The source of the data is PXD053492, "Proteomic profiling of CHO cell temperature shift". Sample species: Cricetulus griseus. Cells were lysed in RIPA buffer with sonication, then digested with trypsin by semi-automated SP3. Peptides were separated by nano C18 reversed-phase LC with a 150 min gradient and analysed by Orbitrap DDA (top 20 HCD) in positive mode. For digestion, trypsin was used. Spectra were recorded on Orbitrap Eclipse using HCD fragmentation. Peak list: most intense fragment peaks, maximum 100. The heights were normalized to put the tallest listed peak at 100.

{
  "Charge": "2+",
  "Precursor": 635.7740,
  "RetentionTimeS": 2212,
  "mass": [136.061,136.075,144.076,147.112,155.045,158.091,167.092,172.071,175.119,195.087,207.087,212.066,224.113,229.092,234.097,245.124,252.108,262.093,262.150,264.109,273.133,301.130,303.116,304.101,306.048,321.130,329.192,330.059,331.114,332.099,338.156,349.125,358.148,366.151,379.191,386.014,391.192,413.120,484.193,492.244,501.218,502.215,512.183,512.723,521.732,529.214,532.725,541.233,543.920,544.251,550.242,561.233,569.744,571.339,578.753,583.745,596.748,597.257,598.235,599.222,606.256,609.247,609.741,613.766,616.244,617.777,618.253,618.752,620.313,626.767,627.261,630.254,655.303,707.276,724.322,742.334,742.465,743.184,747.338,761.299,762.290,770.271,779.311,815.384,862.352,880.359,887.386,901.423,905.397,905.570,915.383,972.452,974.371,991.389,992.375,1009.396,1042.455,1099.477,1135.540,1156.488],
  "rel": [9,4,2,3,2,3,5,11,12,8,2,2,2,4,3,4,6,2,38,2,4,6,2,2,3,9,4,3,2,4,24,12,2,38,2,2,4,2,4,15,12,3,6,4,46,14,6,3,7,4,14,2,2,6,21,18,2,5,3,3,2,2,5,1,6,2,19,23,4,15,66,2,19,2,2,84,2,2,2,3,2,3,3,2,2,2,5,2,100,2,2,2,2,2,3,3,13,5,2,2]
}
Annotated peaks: immonium Y (136.075); a2 (144.076); b2-NH3 (155.045); y1-NH3 (158.091); int. GH-CO (167.092); b2 (172.071); y1 (175.119); int. GH (195.087); b3-NH3 (212.066); b3 (229.092); y2-NH3 (245.124); int. GGH (252.108); y2 (262.150); int. HY-CO (273.133); int. HY (301.130); a4 (338.156); b4-NH3 (349.125); int. GHY (358.148); b4 (366.151); y3 (391.192); y4 (492.244); a5 (501.218); b5-NH3 (512.183); y8-H2O(2+) (512.723); y8(2+) (521.732); b5 (529.214); y9-H2O(2+) (541.233); y9(2+) (550.242); y10-H2O(2+) (569.744); y10(2+) (578.753); b6-H2O (598.235); b6-NH3 (599.222); b6 (616.244); prec-H2O(2+) (626.767); prec-NH3(2+) (627.261); y5 (655.303); y6-H2O (724.322); y6 (742.334); b7-H2O (761.299); b7 (779.311); b8-H2O (862.352); b8 (880.359); y7-H2O (887.386); y7 (905.397); b9-H2O (991.389); b9-NH3 (992.375); b9 (1009.396); y8 (1042.455); y9 (1099.477); y10 (1156.488)
Plausible peptides:
- NGGHYSYTESR (confidence 99%)
Precursor mass error: -3.1 ppm
Explained intensity: 78%
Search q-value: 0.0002
From protein: protein deglycase (Park7, G3IEU2)
Precursor neutral mass: 1269.533 Da
Specificity: one end was not made by the enzyme
Residues whose order the peaks leave open: none